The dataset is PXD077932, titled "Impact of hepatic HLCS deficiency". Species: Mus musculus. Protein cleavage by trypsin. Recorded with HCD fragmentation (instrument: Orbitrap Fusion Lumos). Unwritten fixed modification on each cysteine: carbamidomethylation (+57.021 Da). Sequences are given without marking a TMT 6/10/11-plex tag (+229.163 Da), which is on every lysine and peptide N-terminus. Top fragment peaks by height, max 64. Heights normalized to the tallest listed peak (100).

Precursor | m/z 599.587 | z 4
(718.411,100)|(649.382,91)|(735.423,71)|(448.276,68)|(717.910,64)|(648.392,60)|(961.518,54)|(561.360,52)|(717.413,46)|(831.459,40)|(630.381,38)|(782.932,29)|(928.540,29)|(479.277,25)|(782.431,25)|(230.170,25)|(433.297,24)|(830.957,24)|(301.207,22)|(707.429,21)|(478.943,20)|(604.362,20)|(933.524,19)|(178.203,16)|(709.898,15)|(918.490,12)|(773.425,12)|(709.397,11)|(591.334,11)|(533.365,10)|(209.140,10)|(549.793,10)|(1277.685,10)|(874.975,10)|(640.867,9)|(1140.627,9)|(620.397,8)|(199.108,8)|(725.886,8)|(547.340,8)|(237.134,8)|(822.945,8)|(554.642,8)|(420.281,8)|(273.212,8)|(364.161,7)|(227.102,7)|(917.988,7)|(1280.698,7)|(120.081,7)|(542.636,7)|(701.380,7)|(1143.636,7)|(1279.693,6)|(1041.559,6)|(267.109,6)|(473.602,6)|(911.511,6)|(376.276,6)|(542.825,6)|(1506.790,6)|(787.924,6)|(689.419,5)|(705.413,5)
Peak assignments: 120.081 F immonium; 199.108 int. PE-CO; 209.140 int. HV-CO; 227.102 int. PE; 230.170 whole tag; 237.134 int. HV; 267.109 int. EH; 273.212 a1; 301.207 b1; 364.161 int. PEH; 376.276 y1; 420.281 a2; 433.297 y2; 448.276 b2; 478.943 y11³⁺; 479.277 y11³⁺ isotope; 533.365 a3; 542.825 y8²⁺; 547.340 y3; 549.793 b8²⁺; 561.360 b3; 591.334 y9-NH3²⁺; 604.362 y4; 620.397 a4; 630.381 b4-H2O; 640.867 y10-NH3²⁺; 648.392 b4; 649.382 y10²⁺; 701.380 y5-NH3; 707.429 a5; 709.397 y11-NH3²⁺; 709.898 y11-NH3²⁺ isotope; 717.413 b5-H2O; 717.910 y11²⁺; 718.411 y5; 725.886 b11-NH3²⁺; 735.423 b5; 773.425 y12-H2O²⁺; 782.431 y12²⁺; 782.932 b12²⁺; 830.957 y13²⁺; 831.459 y13²⁺ isotope; 911.511 y7-NH3; 917.988 y15²⁺; 918.490 y15²⁺ isotope; 928.540 y7; 933.524 a7; 961.518 b7
Top hit: AFLSSPEHVNRPINGNGK (confidence 0.99)
Calculated monoisotopic mass: 2394.3174 Da
Intensity explained: 91%
Cleavages seen: 16 of 17
Order not fixed by the main ion series: V9-N10